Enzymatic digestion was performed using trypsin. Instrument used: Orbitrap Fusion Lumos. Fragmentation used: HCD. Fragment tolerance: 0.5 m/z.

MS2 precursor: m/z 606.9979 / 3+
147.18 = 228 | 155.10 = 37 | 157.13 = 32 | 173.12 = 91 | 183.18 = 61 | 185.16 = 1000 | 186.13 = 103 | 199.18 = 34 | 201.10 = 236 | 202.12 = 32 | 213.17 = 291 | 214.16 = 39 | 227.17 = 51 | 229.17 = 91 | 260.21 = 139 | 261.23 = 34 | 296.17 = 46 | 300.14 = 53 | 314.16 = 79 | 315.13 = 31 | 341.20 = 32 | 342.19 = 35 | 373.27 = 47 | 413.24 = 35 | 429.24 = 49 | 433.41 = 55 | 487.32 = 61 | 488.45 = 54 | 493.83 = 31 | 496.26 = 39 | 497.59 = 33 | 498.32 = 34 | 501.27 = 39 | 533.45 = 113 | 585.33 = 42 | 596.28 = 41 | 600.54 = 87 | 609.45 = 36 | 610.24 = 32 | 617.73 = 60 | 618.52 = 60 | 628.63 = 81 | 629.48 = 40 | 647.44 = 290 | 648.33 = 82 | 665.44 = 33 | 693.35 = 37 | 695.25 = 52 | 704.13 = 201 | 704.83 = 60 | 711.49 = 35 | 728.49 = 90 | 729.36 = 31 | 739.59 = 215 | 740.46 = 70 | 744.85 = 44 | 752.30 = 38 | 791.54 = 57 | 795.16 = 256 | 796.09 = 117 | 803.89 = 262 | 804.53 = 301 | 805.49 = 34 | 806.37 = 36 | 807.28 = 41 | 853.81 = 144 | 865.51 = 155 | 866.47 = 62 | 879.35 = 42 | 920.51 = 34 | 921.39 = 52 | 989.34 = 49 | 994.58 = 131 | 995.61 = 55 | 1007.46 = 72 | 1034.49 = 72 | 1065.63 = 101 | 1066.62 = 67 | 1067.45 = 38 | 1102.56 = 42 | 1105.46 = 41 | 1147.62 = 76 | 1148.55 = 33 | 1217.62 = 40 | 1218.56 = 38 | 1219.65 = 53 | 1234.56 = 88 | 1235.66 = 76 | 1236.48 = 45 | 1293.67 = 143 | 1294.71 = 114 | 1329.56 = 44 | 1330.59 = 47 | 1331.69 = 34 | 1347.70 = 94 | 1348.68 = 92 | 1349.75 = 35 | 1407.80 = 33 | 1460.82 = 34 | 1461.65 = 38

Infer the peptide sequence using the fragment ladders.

For precursor m/z 606.9979 and charge 3+: neutral mass 1817.972 Da.

y-ion ladder, read starting at the C-terminus, from H2O plus a proton (19.018):
y1 147.18: +128.16 = K/Q
y2 260.21: +113.03 = L/I
y3 373.27: +113.06 = L/I
y4 487.32: +114.05 = N
y5 600.54: +113.22 = L/I
y6 728.49: +127.95 = K/Q
y7 865.51: +137.02 = H
y8 994.58: +129.07 = E
y9 1065.63: +71.05 = A
y10 1293.67: +228.04 = C(+125.05)
Mass difference, last y ion to MH+: 525.31 = a gap (residues unknown)

b-ion series, N-terminus onward, starting at 1.007 (a proton):
b2 213.17: +212.16 = possibly D + P, or L/I + V (order not shown)
b3 342.19: +129.02 = E
b? 1219.65: +877.46 = a gap (residues unknown)

From b 342.19, y 1293.67 and the neutral mass: 184.13 = possibly A + L/I, or P + S (order not shown)

Together the steps give (212.16 Da)E(184.13 Da)C(nem)AEH(K/Q)LNLL(K/Q), with each open stretch written as its mass. Any L could be I.

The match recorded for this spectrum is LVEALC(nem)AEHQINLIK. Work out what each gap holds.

212.16 = LV (calculated 212.152)
184.13 = AL (calculated 184.121)
Calculated mass 1817.971 Da; observed 1817.972 Da.

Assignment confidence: 99%
Matched peaks:
mz,ion
147.18,y1
260.21,y2
373.27,y3
487.32,y4
600.54,y5
728.49,y6
865.51,y7
433.41,y7^2+
994.58,y8
1065.63,y9
533.45,y9^2+
1293.67,y10
647.44,y10^2+
704.13,y11^2+
739.59,y12^2+
803.89,y13^2+
853.81,y14^2+
213.17,b2
342.19,b3
1219.65,b10
711.49,y6-NH3
1460.82,y12-NH3
795.16,y13-H2O^2+
185.16,a2
314.16,a3
729.36,y6 isotope
866.47,y7 isotope
995.61,y8 isotope
1066.62,y9 isotope
1294.71,y10 isotope
1461.65,y12-NH3 isotope